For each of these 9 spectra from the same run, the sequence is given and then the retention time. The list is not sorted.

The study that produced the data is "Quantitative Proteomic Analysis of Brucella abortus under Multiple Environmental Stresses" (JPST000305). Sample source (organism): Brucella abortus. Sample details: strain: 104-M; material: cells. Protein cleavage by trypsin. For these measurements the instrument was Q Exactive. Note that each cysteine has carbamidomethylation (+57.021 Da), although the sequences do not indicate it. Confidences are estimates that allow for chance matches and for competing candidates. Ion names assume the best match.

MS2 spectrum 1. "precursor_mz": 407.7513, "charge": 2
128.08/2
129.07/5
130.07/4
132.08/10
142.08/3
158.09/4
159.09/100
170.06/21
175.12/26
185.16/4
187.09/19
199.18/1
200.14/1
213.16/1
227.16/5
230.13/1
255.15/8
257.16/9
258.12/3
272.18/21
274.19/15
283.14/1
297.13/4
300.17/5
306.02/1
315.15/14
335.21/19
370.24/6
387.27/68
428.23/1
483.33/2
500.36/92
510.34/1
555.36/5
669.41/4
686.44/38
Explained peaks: 159.09 (Imm-W) | 500.36 (y4) | 387.27 (y3) | 686.44 (y5) | 175.12 (y1) | 272.18 (int(WI-CO)) | 335.21 (y5-NH3²⁺) | 274.19 (y2) | 315.15 (b3) | 257.16 (y2-NH3) | 370.24 (y3-NH3) | 300.17 (int(WI)) | 129.07 (b2) | 158.09 (y1-NH3) | 185.16 (int(LV-CO)) | 669.41 (y5-NH3) | 297.13 (b3-H2O) | 258.12 (int(AW)) | 483.33 (y4-NH3) | 213.16 (int(LV)) | 230.13 (int(AW-CO)) | 428.23 (b4)
Peptide call: GAWILVR
Match confidence: near certain
Recorded at 52.1 min

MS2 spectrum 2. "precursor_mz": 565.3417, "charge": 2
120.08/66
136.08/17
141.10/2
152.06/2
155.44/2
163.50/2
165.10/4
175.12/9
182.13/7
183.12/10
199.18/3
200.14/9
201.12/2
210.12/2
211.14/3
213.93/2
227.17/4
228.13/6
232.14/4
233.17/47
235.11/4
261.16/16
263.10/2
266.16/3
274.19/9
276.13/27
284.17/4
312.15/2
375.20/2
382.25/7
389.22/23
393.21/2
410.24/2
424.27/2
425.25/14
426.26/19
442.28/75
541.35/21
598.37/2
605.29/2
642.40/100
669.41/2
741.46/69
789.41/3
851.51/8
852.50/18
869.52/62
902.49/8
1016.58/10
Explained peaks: 642.40 (y6) | 442.28 (y4) | 741.46 (y7) | 120.08 (Imm-F) | 869.52 (y8) | 233.17 (a2) | 276.13 (int(FQ)) | 389.22 (b3) | 541.35 (y5) | 426.26 (y8-H2O²⁺) | 852.50 (y8-NH3) | 261.16 (b2) | 425.25 (y4-NH3) | 1016.58 (y9) | 200.14 (int(QV-CO)) | 175.12 (y1) | 851.51 (y8-H2O) | 228.13 (int(QV)) | 232.14 (y2) | 211.14 (int(PI)) | 375.20 (int(FQV)) | 424.27 (y4-H2O) | 201.12 (int(VT))
Peptide call: IFQVTVPIGR
Match confidence: near certain
Recorded at 55.8 min

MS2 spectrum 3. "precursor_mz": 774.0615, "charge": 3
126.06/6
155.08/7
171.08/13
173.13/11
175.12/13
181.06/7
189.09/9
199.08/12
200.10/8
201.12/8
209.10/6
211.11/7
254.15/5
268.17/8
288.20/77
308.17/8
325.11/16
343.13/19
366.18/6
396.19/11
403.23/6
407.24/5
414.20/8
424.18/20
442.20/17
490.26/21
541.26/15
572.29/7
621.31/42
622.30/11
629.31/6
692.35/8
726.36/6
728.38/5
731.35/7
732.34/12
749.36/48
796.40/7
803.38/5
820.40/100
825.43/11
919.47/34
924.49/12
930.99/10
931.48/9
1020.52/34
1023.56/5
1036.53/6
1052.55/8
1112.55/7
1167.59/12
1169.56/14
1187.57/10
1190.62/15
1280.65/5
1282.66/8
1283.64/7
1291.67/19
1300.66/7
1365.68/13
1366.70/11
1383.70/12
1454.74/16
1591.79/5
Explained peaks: 820.40 (y7) | 288.20 (y2) | 749.36 (y6) | 621.31 (y5) | 1020.52 (y9) | 919.47 (y8) | 490.26 (y4) | 1291.67 (y12) | 442.20 (b5-H2O) | 1454.74 (y13) | 1190.62 (y11) | 541.26 (b6-H2O) | 1169.56 (b12-H2O) | 175.12 (y1) | 732.34 (y6-NH3) | 1383.70 (b14-H2O) | 173.13 (int(TV-CO)) | 930.99 (y17²⁺) | 1187.57 (b12) | 189.09 (a2) | 1052.55 (y20²⁺) | 308.17 (int(VAH)) | 200.10 (int(AQ)) | 201.12 (int(TV)) | 692.35 (b14-H2O²⁺) | 796.40 (y14²⁺) | 731.35 (y6-H2O) | 1300.66 (b13) | 209.10 (int(AH)) | 403.23 (y3) | 366.18 (y6-H2O²⁺) | 803.38 (y7-NH3) | 407.24 (int(VVAH)) | 1591.79 (y14)
Peptide call: ESGSVVVAHYTGLTVAQMSDLR
Match confidence: near certain
Recorded at 59.9 min

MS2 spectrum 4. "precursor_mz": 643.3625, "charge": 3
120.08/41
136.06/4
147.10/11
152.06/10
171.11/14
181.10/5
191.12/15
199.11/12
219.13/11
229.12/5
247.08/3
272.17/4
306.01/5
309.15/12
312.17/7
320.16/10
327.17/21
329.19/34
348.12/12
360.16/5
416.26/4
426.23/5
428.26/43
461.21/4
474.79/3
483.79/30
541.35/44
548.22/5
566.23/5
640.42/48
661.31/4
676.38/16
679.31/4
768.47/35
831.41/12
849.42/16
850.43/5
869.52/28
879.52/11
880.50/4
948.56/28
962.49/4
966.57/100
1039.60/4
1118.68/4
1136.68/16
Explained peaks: 966.57 (y9) | 640.42 (y6) | 541.35 (y5) | 428.26 (y4) | 120.08 (Imm-F) | 768.47 (y7) | 329.19 (y3) | 483.79 (y9²⁺) | 869.52 (y8) | 948.56 (y9-H2O) | 327.17 (int(PTQ)) | 1136.68 (y11) | 849.42 (b8) | 191.12 (a2) | 171.11 (int(IG)) | 831.41 (b8-H2O) | 348.12 (int(TMD)) | 199.11 (int(PT)) | 309.15 (int(PTQ-H2O)) | 320.16 (b3) | 312.17 (y3-NH3) | 426.23 (int(PTQV)) | 548.22 (b5-H2O) | 566.23 (b5) | 229.12 (int(DL)) | 181.10 (int(PT-H2O)) | 360.16 (int(MDL)) | 679.31 (b6) | 962.49 (b9) | 1118.68 (y11-H2O) | 461.21 (int(TMDL)) | 661.31 (b6-H2O) | 272.17 (y2) | 474.79 (y9-H2O²⁺) | 247.08 (int(MD))
Peptide call: FATMDLIGLPTQVIVGPR
Match confidence: near certain
Recorded at 75.2 min

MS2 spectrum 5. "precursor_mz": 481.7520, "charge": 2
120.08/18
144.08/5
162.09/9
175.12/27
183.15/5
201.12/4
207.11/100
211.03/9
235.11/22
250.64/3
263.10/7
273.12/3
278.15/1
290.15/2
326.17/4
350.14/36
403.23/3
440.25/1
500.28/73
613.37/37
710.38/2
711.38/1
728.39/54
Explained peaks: 207.11 (a2) | 500.28 (y4) | 728.39 (y6) | 613.37 (y5) | 350.14 (b3) | 175.12 (y1) | 235.11 (b2) | 120.08 (Imm-F) | 263.10 (int(FD)) | 326.17 (int(DLP)) | 403.23 (y3) | 273.12 (y2-NH3) | 250.64 (y4²⁺) | 290.15 (y2) | 710.38 (y6-H2O)
Peptide call: SFDLPIDR
Match confidence: near certain
Recorded at 51.1 min

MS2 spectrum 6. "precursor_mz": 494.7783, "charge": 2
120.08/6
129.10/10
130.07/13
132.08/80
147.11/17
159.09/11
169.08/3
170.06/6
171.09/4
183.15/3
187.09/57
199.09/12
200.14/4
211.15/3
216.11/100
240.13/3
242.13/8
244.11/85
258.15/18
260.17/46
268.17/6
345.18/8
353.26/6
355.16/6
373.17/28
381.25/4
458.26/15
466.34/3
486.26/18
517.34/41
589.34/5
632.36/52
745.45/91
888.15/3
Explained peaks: 216.11 (a2) | 745.45 (y7) | 244.11 (b2) | 632.36 (y6) | 517.34 (y5) | 373.17 (int(LDSG)) | 258.15 (int(SGI)) | 147.11 (y1) | 159.09 (Imm-W) | 129.10 (y1-H2O) | 240.13 (int(SGI-H2O))
Peptide call: GWLDSGILK
Match confidence: near certain
Recorded at 60.5 min

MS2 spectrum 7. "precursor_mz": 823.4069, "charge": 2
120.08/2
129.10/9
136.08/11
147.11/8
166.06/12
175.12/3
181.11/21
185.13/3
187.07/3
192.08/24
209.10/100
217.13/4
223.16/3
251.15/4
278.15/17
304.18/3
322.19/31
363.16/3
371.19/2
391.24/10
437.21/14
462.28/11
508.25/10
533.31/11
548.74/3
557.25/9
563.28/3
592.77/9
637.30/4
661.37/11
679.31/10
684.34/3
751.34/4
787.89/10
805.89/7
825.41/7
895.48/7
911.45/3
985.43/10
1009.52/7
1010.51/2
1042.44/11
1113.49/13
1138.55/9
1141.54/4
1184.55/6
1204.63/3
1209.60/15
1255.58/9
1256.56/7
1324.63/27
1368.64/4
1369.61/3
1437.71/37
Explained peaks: 209.10 (b2) | 1437.71 (y13) | 322.19 (b3) | 1324.63 (y12) | 181.11 (a2) | 278.15 (y2) | 1209.60 (y11) | 437.21 (b4) | 1113.49 (b10) | 462.28 (y4) | 533.31 (y5) | 661.37 (y6) | 508.25 (b5) | 787.89 (y14²⁺) | 391.24 (y3) | 985.43 (b9) | 129.10 (y1-H2O) | 1138.55 (y10) | 557.25 (b10²⁺) | 592.77 (b11²⁺) | 1255.58 (b12) | 147.11 (y1) | 1009.52 (y9) | 895.48 (y8) | 1184.55 (b11) | 1368.64 (b13) | 751.34 (b7) | 637.30 (b6) | 251.15 (int(HL)) | 187.07 (int(DA)) | 185.13 (int(AL)) | 223.16 (int(HL-CO)) | 548.74 (b10-NH3²⁺) | 304.18 (b3-H2O)
Peptide call: AHLDAENAYQAALMK
Match confidence: near certain
Recorded at 45.1 min

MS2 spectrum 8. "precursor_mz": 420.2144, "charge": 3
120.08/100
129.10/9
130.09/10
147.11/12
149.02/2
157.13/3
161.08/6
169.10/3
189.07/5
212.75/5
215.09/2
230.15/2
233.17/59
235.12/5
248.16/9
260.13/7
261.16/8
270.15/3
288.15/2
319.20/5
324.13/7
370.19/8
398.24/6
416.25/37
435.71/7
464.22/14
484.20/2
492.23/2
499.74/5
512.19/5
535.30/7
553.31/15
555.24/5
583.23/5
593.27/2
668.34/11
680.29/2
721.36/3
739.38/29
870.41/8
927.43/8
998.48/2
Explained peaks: 120.08 (Imm-F) | 233.17 (a2) | 416.25 (y4) | 739.38 (y7) | 553.31 (y5) | 464.22 (y9²⁺) | 147.11 (y1) | 668.34 (y6) | 130.09 (y1-NH3) | 248.16 (y2) | 370.19 (y7²⁺) | 261.16 (b2) | 927.43 (y9) | 435.71 (y8²⁺) | 535.30 (y5-H2O) | 324.13 (int(ADH)) | 398.24 (y4-H2O) | 161.08 (int(GM-CO)) | 319.20 (y3) | 189.07 (int(GM)) | 499.74 (y10²⁺) | 235.12 (int(HP)) | 721.36 (y7-H2O) | 270.15 (int(PAT)) | 169.10 (int(PA)) | 230.15 (y2-H2O) | 998.48 (y10)
Peptide call: FIAGMADHPATK
Match confidence: near certain
Recorded at 27.9 min

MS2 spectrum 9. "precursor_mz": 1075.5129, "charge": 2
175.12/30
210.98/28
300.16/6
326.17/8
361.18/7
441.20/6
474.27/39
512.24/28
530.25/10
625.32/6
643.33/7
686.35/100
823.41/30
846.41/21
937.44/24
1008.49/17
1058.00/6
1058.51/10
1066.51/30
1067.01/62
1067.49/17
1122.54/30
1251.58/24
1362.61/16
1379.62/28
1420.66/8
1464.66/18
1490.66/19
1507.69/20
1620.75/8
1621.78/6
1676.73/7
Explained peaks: 686.35 (y6) | 1067.01 (prec-NH3²⁺) | 474.27 (y4) | 175.12 (y1) | 1066.51 (prec-H2O²⁺) | 1122.54 (y10) | 823.41 (y7) | 512.24 (b5-H2O) | 1379.62 (y12) | 1251.58 (y11) | 937.44 (y8) | 846.41 (y15²⁺) | 1507.69 (y13) | 1490.66 (y13-NH3) | 1464.66 (b13) | 1008.49 (y9) | 1362.61 (y12-NH3) | 530.25 (b5) | 326.17 (b3-H2O) | 361.18 (y3) | 643.33 (b6) | 625.32 (b6-H2O) | 300.16 (int(LDA)) | 441.20 (b4-H2O)
Peptide call: ETLDALQQENANHPDLADR
Match confidence: near certain
Recorded at 40.6 min